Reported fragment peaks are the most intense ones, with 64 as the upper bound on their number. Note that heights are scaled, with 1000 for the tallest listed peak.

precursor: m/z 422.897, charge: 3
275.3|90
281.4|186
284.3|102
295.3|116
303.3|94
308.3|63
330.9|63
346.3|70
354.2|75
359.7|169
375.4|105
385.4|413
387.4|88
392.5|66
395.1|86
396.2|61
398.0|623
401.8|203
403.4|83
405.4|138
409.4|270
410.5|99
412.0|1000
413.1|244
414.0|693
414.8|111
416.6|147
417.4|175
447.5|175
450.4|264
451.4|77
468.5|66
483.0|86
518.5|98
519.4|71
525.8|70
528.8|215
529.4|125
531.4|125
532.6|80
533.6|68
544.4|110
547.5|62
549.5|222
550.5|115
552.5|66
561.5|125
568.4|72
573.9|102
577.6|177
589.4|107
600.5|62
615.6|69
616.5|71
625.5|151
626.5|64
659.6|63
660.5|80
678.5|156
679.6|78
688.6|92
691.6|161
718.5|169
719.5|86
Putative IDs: {"M[Oxidation]KEIAEVFVGK": "99%"}
Formula: C57H95N13O17S
Share of listed intensity explained: 22%
Backbone bonds with an ion: 6 of 10
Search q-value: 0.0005
Neutral mass: 1265.669 Da
Fragment matches: [(275.3, "y5^2+"), (295.3, "b5^2+"), (303.3, "y3"), (375.4, "y7^2+"), (405.4, "b3"), (409.4, "b7^2+"), (450.4, "y4"), (451.4, "y4 isotope"), (483.0, "b8^2+"), (549.5, "y5"), (589.4, "b5"), (660.5, "y6-H2O"), (678.5, "y6"), (679.6, "y6 isotope"), (718.5, "b6"), (719.5, "b6 isotope")]

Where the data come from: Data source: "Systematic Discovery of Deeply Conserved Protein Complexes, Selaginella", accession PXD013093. Sample organism: Selaginella moellendorffii. Proteolysis: trypsin. Measurements were performed with Orbitrap Fusion Lumos as the instrument. The fragment scans are low resolution (about ±0.5 m/z).